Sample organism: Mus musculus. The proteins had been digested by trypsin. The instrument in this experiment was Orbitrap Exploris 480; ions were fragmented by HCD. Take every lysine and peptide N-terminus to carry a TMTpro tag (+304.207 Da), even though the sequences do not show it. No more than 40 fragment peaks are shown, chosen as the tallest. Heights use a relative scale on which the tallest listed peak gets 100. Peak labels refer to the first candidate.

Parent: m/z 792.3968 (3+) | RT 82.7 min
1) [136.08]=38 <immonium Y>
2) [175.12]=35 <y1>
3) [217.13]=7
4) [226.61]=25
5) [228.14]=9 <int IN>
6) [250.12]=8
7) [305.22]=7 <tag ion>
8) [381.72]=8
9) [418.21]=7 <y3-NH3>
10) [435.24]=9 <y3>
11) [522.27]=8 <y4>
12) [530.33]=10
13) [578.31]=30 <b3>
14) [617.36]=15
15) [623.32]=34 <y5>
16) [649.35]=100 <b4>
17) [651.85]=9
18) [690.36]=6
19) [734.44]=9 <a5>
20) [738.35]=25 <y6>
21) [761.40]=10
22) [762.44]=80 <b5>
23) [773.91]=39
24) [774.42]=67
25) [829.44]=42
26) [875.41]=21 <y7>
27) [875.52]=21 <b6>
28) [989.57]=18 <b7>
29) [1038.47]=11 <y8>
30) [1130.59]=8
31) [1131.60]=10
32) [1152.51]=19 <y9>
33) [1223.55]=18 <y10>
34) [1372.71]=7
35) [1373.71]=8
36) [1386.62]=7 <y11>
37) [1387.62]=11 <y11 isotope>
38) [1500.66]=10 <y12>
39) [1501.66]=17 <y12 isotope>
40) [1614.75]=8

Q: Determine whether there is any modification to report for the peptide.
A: No modification to report.

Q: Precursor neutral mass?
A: 2374.169 Da [(m/z − 1.00728) × 3].

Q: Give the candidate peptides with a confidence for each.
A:
1. SGEAIINYANYHDTSPYR 99%

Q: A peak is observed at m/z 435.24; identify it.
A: Ion: y3. m/z: 435.24. Corresponds to the last 3 residues (PYR), charge 1+.

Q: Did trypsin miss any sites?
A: No missed sites.